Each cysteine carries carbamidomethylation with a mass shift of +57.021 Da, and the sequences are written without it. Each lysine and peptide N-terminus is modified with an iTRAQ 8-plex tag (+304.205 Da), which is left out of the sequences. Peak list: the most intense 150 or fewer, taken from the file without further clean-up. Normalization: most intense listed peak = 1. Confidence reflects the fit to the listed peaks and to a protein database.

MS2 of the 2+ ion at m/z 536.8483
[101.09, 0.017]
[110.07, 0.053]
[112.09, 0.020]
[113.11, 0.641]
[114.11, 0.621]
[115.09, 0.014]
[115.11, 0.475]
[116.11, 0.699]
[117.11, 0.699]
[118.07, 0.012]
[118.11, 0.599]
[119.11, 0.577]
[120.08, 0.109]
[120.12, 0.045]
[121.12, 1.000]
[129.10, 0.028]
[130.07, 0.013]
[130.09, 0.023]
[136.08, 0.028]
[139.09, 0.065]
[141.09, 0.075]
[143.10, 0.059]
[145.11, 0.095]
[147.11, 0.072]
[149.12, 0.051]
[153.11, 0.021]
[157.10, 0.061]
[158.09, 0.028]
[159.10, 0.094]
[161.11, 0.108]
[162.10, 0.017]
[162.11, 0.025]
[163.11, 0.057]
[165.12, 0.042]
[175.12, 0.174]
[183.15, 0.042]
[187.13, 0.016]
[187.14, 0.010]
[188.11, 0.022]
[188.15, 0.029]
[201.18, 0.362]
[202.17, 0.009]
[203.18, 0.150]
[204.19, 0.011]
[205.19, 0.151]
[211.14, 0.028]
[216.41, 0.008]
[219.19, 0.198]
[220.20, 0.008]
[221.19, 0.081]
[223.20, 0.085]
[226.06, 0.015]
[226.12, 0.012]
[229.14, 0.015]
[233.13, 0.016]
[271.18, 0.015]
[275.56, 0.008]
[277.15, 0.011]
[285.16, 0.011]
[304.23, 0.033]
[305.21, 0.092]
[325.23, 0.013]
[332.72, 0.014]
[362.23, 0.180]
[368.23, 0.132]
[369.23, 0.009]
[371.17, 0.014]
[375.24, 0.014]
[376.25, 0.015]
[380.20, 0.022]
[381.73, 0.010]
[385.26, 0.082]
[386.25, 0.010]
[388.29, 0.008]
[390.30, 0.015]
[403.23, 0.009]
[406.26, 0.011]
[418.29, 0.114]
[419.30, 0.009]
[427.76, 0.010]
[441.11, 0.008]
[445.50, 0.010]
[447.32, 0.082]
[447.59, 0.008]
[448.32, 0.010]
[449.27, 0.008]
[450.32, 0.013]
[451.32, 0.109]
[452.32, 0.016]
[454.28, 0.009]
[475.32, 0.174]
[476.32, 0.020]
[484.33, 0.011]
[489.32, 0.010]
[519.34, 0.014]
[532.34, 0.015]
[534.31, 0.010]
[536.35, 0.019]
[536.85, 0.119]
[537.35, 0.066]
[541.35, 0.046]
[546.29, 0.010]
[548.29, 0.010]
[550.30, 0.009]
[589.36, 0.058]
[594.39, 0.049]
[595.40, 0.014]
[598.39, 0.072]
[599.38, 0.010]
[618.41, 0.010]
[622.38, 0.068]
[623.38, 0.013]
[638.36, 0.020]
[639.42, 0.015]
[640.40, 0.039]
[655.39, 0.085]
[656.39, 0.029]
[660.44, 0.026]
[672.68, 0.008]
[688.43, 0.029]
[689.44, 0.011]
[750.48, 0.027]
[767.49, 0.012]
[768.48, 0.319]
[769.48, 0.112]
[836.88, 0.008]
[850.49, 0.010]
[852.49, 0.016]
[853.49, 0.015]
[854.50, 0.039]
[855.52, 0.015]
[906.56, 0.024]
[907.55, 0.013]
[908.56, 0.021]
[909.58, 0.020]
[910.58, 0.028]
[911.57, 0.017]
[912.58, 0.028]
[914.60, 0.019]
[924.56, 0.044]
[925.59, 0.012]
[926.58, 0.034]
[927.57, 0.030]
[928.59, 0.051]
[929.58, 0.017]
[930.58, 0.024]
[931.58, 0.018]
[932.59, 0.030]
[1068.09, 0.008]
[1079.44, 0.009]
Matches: {"INGVPLR": "90%"}
PTMs: only the fixed ones
Molecular formula: C41[13C]7H85N14[15N]O12
Error: +10.5 ppm
Explained intensity: 56%
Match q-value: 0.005
Source protein: 60S ribosomal protein L6 (PTTT1_LOCUS46281, A0A8J9TCI9)
Order taken from the database: P5-L6
Peak annotations: y1 = 175.12; y3 = 385.26; y4 = 484.33; y5 = 541.35; y5(2+) = 271.18; y6 = 655.39; b1 = 418.29; b2 = 532.34; b3 = 589.36; b4 = 688.43; y1-17 = 158.09; y3-17 = 368.23; y6-17 = 638.36; a1 = 390.30; a4 = 660.44; Imm-R-17 = 112.09; reporter ion = 113.11; reporter ion = 114.11; reporter ion = 115.11; reporter ion = 116.11; reporter ion = 117.11; reporter ion = 118.11; reporter ion = 119.11; reporter ion = 120.12; reporter ion = 121.12; b1 13C = 419.30; y6 13C = 656.39; b4 13C = 689.44

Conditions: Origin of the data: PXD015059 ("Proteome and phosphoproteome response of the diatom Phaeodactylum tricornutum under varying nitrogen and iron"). Sampled organism(s): Phaeodactylum tricornutum. Sample conditions: material: cells. Proteins were proteolysed with trypsin. Instrument used: LTQ Orbitrap Velos.